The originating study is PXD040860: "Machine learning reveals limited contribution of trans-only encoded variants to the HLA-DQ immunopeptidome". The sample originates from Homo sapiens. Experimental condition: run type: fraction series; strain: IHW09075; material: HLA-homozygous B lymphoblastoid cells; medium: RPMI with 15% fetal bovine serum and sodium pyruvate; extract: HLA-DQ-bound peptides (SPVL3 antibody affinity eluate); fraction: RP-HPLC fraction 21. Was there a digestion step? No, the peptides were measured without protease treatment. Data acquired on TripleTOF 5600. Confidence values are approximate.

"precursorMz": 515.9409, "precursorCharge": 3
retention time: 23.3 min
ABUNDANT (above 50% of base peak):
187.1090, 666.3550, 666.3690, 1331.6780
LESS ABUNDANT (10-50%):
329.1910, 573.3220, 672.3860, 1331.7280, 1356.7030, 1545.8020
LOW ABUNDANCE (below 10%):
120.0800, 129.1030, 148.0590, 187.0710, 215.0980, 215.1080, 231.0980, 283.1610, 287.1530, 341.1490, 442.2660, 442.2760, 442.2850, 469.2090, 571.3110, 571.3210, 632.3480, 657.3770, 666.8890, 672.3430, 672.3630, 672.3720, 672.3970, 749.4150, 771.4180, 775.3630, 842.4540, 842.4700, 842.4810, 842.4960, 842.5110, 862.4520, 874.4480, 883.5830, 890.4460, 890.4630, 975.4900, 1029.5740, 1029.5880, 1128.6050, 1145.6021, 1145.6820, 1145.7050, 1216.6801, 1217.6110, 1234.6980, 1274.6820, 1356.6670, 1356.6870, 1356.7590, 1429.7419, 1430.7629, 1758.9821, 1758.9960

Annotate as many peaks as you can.
y3 329.1910; y4 442.2760; y5 571.3210; y6 672.3720; y7 771.4180; y8 842.4700; y10 1145.6820; y10(2+) 573.3220; y12 1331.7280; y12(2+) 666.3550; b2 215.0980; b7 775.3630; b8 874.4480; b9 975.4900; b11 1217.6110; b12 1274.6820; b13 1430.7629; y10-17 1128.6050; y12-18(2+) 657.3770; a2 187.1090; parent 1545.8020; internal GE 187.0710; internal TE 231.0980; imm(F) 120.0800

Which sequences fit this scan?
DVGEFRAVTELGRP
Match confidence: near certain